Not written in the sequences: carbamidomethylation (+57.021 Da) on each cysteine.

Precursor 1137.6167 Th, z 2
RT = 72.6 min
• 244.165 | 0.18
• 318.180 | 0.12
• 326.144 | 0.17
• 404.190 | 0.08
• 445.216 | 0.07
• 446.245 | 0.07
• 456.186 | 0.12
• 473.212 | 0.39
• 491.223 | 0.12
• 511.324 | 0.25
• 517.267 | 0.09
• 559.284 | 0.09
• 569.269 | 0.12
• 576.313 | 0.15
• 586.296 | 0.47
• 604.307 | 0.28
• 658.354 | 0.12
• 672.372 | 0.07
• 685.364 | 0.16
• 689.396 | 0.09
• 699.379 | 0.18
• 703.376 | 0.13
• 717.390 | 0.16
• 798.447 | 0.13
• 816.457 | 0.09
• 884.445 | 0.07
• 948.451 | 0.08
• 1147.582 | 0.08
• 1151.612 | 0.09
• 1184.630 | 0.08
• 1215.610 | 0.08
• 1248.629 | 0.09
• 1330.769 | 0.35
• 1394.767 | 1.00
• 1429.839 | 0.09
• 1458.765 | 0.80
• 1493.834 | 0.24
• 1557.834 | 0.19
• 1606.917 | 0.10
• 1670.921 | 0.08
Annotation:
244.165: y_2 +PK
511.324: y_5 +PGL
658.354: y_6 +M(ox)
1147.582: y_11
1248.629: y_12 +T
1458.765: y_14 +PI
1557.834: y_15 +V
1670.921: y_16 +I
604.307: b_7
717.390: b_8 +I
816.457: b_9 +V
1184.630: y_12-64
1394.767: y_14-64
1493.834: y_15-64
1606.917: y_16-64
586.296: b_7-18
699.379: b_8-18
798.447: b_9-18
576.313: a_7
689.396: a_8
318.180: internal GFI
Interpretation: LSAGAGFIVPITGAIM(ox)TM(ox)PGLPK
ID confidence: 90%
Modified residues: oxidation on M16 and oxidation on M18
Chemical formula: C103H172N24O29S2
Calculated monoisotopic mass: 2273.2163 Da
Backbone bonds with an ion: 8 of 22
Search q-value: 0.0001
Order not shown by the fragments: L1-F7, P10-I11, G13-T17, P19-L21, P22-K23

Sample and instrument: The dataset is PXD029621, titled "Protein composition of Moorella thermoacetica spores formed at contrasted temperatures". Sample from Moorella thermoacetica ATCC 39073. Sample conditions: strain: ATCC 39073; material: spores; treatment: sporulation at 55 °C; medium: meat liver agar; extract: total spore protein extract. Cleaved with trypsin. The peptide ions were fragmented by HCD; the mass spectrometer was Exactive Plus.